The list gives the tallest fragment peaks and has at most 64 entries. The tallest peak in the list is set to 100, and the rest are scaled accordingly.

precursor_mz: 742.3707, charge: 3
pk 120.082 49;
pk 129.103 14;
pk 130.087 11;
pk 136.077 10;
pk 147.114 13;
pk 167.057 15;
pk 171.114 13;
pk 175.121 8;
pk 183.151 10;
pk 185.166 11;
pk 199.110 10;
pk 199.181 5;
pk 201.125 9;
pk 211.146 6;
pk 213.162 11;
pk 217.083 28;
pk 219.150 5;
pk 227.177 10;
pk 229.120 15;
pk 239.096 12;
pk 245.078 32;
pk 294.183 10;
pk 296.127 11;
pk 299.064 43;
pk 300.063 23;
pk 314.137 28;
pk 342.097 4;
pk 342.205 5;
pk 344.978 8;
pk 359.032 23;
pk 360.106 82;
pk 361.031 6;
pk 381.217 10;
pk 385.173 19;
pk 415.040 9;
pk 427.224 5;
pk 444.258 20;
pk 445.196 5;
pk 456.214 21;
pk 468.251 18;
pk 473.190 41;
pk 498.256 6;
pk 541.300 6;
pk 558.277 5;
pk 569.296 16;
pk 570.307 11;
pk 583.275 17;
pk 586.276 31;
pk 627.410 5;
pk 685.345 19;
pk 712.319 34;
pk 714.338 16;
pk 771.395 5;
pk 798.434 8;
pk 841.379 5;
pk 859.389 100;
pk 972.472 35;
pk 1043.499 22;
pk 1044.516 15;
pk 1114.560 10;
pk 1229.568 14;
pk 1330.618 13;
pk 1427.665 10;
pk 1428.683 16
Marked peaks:
- y1, 147.114
- y2, 294.183
- y3, 381.217
- y4, 468.251
- y5, 583.275
- y6, 712.319
- y7, 859.389
- y8, 972.472
- y9, 1043.499
- y10, 1114.560
- y11, 1229.568
- y12, 1330.618
- y13, 1427.665
- y13^2, 714.338
- b2, 245.078
- b3, 360.106
- b4, 473.190
- b5, 586.276
- b6, 685.345
- b7, 798.434
- y1-H2O, 129.103
- y1-NH3, 130.087
- y7-H2O, 841.379
- b3-H2O, 342.097
- a2, 217.083
- a4, 445.196
- a5, 558.277
- internal PT-CO, 171.114
- internal LP-CO, 183.151
- internal LV-CO, 185.166
- internal PT, 199.110
- internal LL-CO, 199.181
- internal DL-CO, 201.125
- internal LP, 211.146
- internal LV, 213.162
- internal LL, 227.177
- internal DL, 229.120
- internal PTD-H2O, 296.127
- internal PTD, 314.137
- internal DLL, 342.205
- internal PTDA, 385.173
- internal LPTD, 427.224
- internal PTDAA, 456.214
- internal PTDAAI, 569.296
- immonium F, 120.082
Sequence: DEDLLVLPTDAAIFEDSSFK
ID confidence: very high, 99%
Modified residues: none | Chemical formula: C100H153N21O36 | Theoretical neutral mass: 2224.0787 Da | Explained intensity: 78% | Bonds covered: 18 of 19 | Observed mass: 2224.090 Da | Stretches of unproven order: D1-E2

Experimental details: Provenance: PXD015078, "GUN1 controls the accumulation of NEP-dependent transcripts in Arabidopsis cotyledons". The material is from Arabidopsis thaliana. Experimental condition: strain: Col-0; genotype: wild type; material: seedlings (cotyledons); treatment: lincomycin; time: 6 days after sowing; extract: soluble protein fraction. Enzyme used for proteolysis: trypsin. The measurements were made on Q Exactive.